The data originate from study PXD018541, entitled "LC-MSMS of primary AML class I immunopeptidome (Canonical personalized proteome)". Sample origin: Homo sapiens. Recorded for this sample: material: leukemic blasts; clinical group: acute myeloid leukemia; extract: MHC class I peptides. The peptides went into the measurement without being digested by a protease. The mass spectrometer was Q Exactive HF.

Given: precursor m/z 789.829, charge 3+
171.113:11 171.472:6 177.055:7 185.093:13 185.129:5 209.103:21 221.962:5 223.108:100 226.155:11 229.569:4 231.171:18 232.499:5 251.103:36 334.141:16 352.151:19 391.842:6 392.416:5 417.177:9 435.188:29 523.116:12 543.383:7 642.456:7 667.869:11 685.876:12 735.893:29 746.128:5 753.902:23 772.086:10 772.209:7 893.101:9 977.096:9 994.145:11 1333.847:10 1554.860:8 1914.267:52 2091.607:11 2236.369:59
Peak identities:
231.171,y2 +VL
543.383,y5 +KLA
642.456,y6 +V
251.103,b2 +SY
352.151,b3 +T
977.096,b16^2
2236.369,b19 +LAV
334.141,b3-18
435.188,b4-18
223.108,a2
171.113,AV internal
185.129,LA internal
226.155,PK internal
Call: SYTTPKKNKHKRKKVKLAVL 90%
Chemical formula: C108H191N33O26 | Explained intensity: 53% | Bond coverage: 7 of 19 | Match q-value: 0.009 | Protein match: Ubiquitin-ribosomal protein eS31 fusion protein (RPS27A, P62979) | Taxon: Homo sapiens | Observed mass: 2366.465 Da | Stretches of unproven order: S1-Y2, T4-K14, L17-A18